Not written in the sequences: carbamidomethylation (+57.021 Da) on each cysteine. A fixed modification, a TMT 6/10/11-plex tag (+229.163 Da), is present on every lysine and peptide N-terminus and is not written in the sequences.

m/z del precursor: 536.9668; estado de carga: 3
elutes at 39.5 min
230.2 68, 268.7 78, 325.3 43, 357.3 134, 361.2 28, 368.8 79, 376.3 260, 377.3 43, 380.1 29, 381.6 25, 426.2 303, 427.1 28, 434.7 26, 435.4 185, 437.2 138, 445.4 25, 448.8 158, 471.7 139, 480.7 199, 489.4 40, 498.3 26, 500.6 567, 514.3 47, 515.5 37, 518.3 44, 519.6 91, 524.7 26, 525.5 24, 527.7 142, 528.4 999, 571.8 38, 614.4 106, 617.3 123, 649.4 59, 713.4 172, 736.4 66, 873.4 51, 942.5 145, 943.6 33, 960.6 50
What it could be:
1. SPTVVCSLCK [99%]
Elemental formula: C63[13C]8H123N15[15N]2O20S2
Bonds covered: 6 of 9
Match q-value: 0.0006
Precursor neutral mass: 1607.879 Da
Order taken from the database: S1-V4
Explained peaks: 268.7: y2 2+, 325.3: y3 2+, 357.3: b5 2+, 368.8: y4 2+, 376.3: y1, 377.3: y1 iso1, 437.2: b6 2+, 448.8: y5 2+, 471.7: b7-H2O 2+, 480.7: b7 2+, 489.4: y6-H2O 2+, 498.3: y6 2+, 518.3: y2-H2O, 528.4: b8-H2O 2+, 614.4: b4, 617.3: b9 2+, 649.4: y3, 713.4: b5, 736.4: y4, 873.4: b6, 942.5: b7-H2O, 943.6: b7-H2O iso1, 960.6: b7

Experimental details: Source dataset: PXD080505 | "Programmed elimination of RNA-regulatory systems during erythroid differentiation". Species in the dataset: Homo sapiens and Mus musculus. Conditions of this sample: material: sorted blood reticulocytes; method: TMT multiplexed, SPS-MS3 with FAIMS; fraction: BPRP fraction 12. The digesting enzyme was trypsin. Fragmented by CID. Low-resolution MS/MS; allow 0.5 m/z on fragment masses.